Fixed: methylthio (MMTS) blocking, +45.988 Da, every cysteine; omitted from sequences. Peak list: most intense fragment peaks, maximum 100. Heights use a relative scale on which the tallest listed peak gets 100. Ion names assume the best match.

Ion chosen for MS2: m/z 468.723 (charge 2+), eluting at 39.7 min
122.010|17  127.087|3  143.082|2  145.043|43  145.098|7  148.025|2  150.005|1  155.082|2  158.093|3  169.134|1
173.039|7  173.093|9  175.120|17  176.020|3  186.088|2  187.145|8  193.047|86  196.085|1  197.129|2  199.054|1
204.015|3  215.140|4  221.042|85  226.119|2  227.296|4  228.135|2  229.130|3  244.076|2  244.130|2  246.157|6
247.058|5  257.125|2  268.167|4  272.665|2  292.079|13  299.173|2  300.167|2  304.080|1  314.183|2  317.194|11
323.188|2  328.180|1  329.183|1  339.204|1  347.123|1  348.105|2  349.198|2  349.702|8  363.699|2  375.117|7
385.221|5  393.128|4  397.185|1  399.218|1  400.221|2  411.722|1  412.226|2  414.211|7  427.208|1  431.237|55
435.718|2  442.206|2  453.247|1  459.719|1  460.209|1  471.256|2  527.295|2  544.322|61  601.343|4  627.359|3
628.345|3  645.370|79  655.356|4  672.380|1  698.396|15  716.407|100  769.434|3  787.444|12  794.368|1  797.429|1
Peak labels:
- y1, 175.12
- y2, 246.16
- y3, 317.19
- y4, 431.24
- y5, 544.32
- y5 2+, 272.67
- y6, 645.37
- y6 2+, 323.19
- y7, 716.41
- y8, 787.44
- b2, 221.04
- b3, 292.08
- b4, 393.13
- y1-NH3, 158.09
- y2-NH3, 229.13
- y3-NH3, 300.17
- y4-NH3, 414.21
- y5-NH3, 527.30
- y6-H2O, 627.36
- y6-NH3, 628.35
- y6-H2O 2+, 314.18
- y7-H2O, 698.40
- y7-H2O 2+, 349.70
- y8-H2O, 769.43
- y8-H2O 2+, 385.22
- b4-H2O, 375.12
- a1, 122.01
- a2, 193.05
- precursor-H2O 2+, 459.72
- precursor-NH3 2+, 460.21
- internal-AA, 143.08
- internal-AT-CO, 145.10
- internal-AT-H2O, 155.08
- internal-AT, 173.09
- internal-NA, 186.09
- internal-TL-CO, 187.15
- internal-TL-H2O, 197.13
- internal-TL, 215.14
- internal-AAT-H2O, 226.12
- internal-LN, 228.14
- internal-AAT, 244.13
- internal-NAA, 257.13
- internal-LNA, 299.17
- internal-TLN, 329.18
- internal-ATLN, 400.22
Suggested sequence: CAATLNAAR
Certainty: high, 99%
Modifications: only the fixed ones | Chemical formula: C36H65N13O12S2 | Intensity explained: 85% | Residues whose order the peaks leave open: none

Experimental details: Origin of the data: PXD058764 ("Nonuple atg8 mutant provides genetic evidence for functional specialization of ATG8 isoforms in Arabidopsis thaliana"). Material from Arabidopsis thaliana was analysed. The digestion used trypsin. MS/MS on Orbitrap Exploris 480, fragmentation by HCD.